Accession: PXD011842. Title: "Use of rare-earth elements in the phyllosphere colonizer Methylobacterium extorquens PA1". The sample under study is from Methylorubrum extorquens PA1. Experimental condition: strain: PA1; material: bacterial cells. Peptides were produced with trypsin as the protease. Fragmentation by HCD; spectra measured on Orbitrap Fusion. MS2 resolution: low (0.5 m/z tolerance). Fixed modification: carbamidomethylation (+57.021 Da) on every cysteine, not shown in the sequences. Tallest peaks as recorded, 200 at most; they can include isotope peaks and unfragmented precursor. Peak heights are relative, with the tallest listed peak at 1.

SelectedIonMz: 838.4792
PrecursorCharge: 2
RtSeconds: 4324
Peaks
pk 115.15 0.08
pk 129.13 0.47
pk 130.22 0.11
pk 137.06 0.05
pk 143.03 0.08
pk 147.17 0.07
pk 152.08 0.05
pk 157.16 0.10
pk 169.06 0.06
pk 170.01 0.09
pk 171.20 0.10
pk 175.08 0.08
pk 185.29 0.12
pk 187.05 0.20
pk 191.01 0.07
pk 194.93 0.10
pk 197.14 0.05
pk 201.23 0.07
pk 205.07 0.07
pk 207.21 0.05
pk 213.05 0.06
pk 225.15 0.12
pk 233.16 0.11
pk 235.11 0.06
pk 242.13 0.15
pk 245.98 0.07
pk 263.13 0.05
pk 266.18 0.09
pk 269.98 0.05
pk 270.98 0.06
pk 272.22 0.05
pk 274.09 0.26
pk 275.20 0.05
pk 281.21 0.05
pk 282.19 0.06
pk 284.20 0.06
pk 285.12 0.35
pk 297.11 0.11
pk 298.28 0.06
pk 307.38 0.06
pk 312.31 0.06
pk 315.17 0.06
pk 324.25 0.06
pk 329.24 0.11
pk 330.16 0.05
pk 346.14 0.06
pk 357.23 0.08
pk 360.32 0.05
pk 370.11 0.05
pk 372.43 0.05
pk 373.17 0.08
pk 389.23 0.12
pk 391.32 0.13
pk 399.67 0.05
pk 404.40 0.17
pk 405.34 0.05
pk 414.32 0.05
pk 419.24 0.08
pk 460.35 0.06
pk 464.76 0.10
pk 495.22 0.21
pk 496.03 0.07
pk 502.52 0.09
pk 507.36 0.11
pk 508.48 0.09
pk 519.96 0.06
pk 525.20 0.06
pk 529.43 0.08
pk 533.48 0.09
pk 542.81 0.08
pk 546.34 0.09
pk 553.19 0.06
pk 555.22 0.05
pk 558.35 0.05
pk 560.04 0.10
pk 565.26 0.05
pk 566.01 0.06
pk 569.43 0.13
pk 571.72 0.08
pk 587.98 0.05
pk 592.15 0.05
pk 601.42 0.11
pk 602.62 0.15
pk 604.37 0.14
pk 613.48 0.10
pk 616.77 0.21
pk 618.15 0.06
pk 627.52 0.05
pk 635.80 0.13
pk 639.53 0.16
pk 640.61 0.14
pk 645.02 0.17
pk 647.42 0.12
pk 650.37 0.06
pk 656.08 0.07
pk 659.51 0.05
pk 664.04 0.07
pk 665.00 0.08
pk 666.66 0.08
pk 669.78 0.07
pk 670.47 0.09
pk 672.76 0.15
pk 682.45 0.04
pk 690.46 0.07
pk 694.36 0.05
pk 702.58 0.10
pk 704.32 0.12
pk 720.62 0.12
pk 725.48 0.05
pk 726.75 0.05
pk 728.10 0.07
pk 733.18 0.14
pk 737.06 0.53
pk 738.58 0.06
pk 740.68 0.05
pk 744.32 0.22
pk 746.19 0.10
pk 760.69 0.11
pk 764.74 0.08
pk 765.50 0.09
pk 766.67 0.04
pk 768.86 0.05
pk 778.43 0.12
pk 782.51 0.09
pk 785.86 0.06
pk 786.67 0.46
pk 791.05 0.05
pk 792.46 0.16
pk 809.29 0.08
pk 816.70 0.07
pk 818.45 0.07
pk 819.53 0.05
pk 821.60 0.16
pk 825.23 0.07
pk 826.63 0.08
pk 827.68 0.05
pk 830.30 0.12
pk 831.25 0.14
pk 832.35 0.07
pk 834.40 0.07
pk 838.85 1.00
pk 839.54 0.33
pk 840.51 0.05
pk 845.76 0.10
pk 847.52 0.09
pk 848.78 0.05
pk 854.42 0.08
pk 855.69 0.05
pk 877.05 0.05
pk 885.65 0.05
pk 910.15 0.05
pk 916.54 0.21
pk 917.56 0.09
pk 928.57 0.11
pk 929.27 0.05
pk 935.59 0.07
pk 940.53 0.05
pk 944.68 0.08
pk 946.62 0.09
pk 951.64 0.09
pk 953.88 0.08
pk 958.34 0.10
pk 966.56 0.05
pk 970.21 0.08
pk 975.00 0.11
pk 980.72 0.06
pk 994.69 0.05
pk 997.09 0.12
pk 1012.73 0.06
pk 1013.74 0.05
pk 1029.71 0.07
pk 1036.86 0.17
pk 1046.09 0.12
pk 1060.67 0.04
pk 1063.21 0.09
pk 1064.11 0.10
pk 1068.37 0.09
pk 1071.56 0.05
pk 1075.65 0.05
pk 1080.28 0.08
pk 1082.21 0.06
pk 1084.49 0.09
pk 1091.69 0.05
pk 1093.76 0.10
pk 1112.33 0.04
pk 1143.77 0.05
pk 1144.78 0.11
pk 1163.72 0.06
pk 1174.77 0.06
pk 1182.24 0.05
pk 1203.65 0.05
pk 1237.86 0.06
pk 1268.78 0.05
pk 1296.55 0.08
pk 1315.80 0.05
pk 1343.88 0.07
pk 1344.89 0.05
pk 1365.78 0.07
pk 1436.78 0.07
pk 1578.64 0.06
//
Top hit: GFKAENLTLTPIMLK (0.90)
Mods: none
Theoretical neutral mass: 1674.9379 Da
Precursor mass error: +3.6 ppm
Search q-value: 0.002
Neutral mass: 1674.944 Da
Explained peaks:
mz,ion
129.13,y1-H2O
916.54,y8
187.05,b2-H2O
404.40,b4
391.32,y3
647.42,b6
601.42,y5
702.58,y6
917.56,y8 13C
147.17,y1
1343.88,y12
1029.71,y9
205.07,b2
315.17,b3-H2O
405.34,b4 13C
1075.65,b10
1143.77,y10
1344.89,y12 13C